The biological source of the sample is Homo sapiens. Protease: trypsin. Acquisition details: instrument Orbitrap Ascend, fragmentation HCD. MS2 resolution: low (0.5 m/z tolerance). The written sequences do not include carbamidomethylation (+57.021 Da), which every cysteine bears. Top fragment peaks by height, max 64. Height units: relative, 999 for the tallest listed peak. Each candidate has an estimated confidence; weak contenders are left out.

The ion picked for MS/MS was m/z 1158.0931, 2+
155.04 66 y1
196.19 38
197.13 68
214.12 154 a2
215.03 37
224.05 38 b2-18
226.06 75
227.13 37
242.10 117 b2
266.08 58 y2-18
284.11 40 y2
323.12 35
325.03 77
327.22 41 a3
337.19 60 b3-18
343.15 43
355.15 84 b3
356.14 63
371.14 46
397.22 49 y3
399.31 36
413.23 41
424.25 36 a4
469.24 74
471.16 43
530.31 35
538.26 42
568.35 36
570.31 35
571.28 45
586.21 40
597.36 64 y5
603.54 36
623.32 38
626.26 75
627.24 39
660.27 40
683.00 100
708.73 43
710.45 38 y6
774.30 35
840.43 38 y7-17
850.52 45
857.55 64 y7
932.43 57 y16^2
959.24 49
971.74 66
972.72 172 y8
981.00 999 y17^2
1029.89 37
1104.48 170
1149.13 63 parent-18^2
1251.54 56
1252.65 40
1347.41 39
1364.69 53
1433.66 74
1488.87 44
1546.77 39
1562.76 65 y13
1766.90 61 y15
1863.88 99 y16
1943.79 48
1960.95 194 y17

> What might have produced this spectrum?
1. QIIPPGFCTNTNDFLSLLEK[Label:13C(6)15N(2)] (0.99)

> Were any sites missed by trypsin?
There are none.

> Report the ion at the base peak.
m/z: 981.00 | Ion: y17^2 | Description: the last 17 residues (PPGFCTNTNDFLSLLEK), charge 2+

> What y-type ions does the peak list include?
y1, y2, y3, y5, y6, y7, y8, y13, y15, y16 and y17.

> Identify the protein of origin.
Histone acetyltransferase type B catalytic subunit (HAT1, O14929), residues 113 to 132.